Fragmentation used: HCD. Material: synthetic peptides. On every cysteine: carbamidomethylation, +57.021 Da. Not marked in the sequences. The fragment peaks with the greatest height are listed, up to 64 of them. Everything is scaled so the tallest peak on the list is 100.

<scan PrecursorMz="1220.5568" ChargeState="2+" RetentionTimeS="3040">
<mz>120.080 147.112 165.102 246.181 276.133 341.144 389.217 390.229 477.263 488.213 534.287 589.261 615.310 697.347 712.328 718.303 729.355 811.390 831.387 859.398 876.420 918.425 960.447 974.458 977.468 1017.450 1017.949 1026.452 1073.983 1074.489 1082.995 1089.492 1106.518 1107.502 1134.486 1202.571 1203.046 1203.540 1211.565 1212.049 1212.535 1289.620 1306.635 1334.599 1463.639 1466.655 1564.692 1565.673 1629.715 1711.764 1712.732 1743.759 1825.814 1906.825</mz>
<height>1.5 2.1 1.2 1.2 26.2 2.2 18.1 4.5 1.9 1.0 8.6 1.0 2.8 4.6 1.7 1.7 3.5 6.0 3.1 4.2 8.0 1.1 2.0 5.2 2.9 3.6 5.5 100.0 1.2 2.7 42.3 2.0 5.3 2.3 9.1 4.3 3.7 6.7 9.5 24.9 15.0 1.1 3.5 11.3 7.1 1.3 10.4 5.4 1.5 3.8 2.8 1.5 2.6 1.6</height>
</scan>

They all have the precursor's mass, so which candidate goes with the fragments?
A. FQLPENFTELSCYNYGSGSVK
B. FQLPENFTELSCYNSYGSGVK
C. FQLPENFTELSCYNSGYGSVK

Pick A, FQLPENFTELSCYNYGSGSVK.

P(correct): 99%
Assignments: {"y1": 147.112, "y2": 246.181, "y4": 390.229, "y5": 477.263, "y6": 534.287, "y7": 697.347, "y8": 811.390, "y9": 974.458, "y10": 1134.486, "y12": 1334.599, "y13": 1463.639, "y14": 1564.692, "y15": 1711.764, "y16": 1825.814, "y18++": 1026.452, "y19++": 1082.995, "b2": 276.133, "b3": 389.217, "b5": 615.310, "b6": 729.355, "b7": 876.420, "b8": 977.468, "b9": 1106.518, "b11": 1306.635, "b12": 1466.655, "b13": 1629.715, "b14": 1743.759, "b15": 1906.825, "y18-H2O++": 1017.450, "y18-NH3++": 1017.949, "y19-H2O++": 1073.983, "y19-NH3++": 1074.489, "b6-NH3": 712.328, "b7-NH3": 859.398, "b8-NH3": 960.447, "b9-NH3": 1089.492, "b10-NH3": 1202.571, "parent-H2O++": 1211.565, "parent-NH3++": 1212.049, "PEN internal": 341.144, "PENF internal": 488.213, "PENFT internal": 589.261, "PENFTE internal": 718.303, "imm. F": 120.080}